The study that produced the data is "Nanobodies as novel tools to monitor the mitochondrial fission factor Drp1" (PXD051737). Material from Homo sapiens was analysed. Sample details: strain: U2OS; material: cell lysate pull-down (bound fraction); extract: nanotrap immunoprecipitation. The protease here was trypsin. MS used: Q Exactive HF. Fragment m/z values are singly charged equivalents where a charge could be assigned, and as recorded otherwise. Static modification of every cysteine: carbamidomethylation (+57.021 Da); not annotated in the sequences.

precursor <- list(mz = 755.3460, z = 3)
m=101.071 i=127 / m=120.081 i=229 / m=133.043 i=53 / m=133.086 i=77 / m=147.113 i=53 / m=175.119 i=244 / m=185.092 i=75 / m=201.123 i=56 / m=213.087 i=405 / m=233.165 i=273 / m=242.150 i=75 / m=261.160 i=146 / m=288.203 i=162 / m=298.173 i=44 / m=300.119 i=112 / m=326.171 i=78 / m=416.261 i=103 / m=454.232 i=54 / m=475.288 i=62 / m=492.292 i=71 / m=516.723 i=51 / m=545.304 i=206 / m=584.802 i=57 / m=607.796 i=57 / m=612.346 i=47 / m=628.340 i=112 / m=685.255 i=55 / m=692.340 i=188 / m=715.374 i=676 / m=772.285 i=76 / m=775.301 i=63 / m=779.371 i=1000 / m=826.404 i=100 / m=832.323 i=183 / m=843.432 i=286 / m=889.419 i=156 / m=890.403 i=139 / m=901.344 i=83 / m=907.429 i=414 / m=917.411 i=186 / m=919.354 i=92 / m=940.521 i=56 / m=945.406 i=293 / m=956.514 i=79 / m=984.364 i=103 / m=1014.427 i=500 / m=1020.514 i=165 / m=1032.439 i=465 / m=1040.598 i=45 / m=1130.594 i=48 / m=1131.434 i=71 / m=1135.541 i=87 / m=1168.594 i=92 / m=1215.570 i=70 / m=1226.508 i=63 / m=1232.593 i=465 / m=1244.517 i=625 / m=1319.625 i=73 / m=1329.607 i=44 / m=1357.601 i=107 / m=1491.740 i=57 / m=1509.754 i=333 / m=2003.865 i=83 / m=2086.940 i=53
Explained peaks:
y6	779.371
y6-CH4SO	715.374
b11	1244.517
b9-H2O	1014.427
y10	1232.593
b9	1032.439
y7	907.429
internal PD	213.087
b8	945.406
y7-CH4SO	843.432
a2	233.165
y1	175.119
Imm-F	120.081
y4	545.304
y5	692.340
a8	917.411
b7	832.323
y8	1020.514
y2	288.203
y7-H2O	889.419
b2	261.160
y7-NH3	890.403
Imm-Q	101.071
internal SPD	300.119
y5-CH4SO	628.340
b12	1357.601
y3	416.261
y10-CH4SO	1168.594
y9	1135.541
y17	2003.865
y8-CH4SO	956.514
internal PDL	326.171
internal LQ	242.150
internal SP	185.092
y11	1319.625
y10-NH3	1215.570
b6	775.301
b11-H2O	1226.508
y10-H2O 2+	607.796
internal LS	201.123
internal PDLQ	454.232
Imm-C(cam)	133.043
y18-CH4SO	2086.940
b9 2+	516.723
a12	1329.607
Peptide call: IFCCHGGLSPDLQSM(ox)EQIR
Conf.: 0.99
Other possibilities: none close
Molecular formula: C94H150N28O31S3; Theoretical neutral mass: 2263.0184 Da; Precursor mass error: -1.0 ppm; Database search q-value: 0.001